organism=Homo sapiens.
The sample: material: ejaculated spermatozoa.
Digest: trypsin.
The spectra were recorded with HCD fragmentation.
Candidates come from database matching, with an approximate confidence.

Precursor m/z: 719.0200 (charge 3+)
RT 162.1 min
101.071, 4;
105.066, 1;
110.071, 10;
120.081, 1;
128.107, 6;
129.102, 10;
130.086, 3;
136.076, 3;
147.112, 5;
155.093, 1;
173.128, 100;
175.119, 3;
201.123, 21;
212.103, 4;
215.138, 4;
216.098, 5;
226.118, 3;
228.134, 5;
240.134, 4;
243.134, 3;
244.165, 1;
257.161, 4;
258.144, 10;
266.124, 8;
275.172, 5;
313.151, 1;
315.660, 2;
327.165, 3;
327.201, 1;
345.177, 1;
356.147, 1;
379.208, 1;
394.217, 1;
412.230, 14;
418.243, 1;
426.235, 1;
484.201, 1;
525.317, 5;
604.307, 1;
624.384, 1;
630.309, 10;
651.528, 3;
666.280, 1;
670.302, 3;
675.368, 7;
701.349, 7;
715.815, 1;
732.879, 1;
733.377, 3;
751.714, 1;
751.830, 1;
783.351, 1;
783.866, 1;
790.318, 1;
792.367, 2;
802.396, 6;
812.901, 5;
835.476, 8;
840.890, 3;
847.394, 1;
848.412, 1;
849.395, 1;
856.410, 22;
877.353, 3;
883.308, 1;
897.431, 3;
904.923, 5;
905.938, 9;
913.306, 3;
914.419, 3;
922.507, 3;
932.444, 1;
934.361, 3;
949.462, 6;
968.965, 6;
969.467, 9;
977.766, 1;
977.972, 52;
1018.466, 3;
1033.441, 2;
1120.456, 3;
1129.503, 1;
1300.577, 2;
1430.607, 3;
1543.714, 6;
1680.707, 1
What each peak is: 173.128 a2; 977.972 y18++; 856.410 y15++; 201.123 b2; 412.230 y3; 129.102 y1-H2O; 258.144 b3; 110.071 imm. H; 969.467 y18-NH3++; 905.938 y16++; 266.124 internal-HQ; 835.476 y7; 675.368 y12++; 968.965 y18-H2O++; 949.462 y17++; 275.172 y2; 812.901 y14++; 147.112 y1; 525.317 y4; 101.071 imm. Q; 257.161 y2-H2O; 212.103 internal-PN; 240.134 b3-H2O; 327.165 b4-H2O; 897.431 y16-NH3++; 130.086 y1-NH3; 922.507 y8; 418.243 y7++; 345.177 b4; 732.879 y13++; 624.384 y5; 426.235 b5-H2O; 394.217 y3-H2O; 327.201 internal-NVI; 932.444 b18-NH3++; 379.208 internal-IHQ
Rank 1: SIGSVSC[Carbamidomethyl]DGRDVSPNVIHQK - 90%
PTMs: carbamidomethylation on C7
Monoisotopic mass: 2154.0488 Da
Bond coverage: 14 of 19
Protein: Tetraspanin-16 (TSPAN16, Q9UKR8)
Observed mass: 2154.038 Da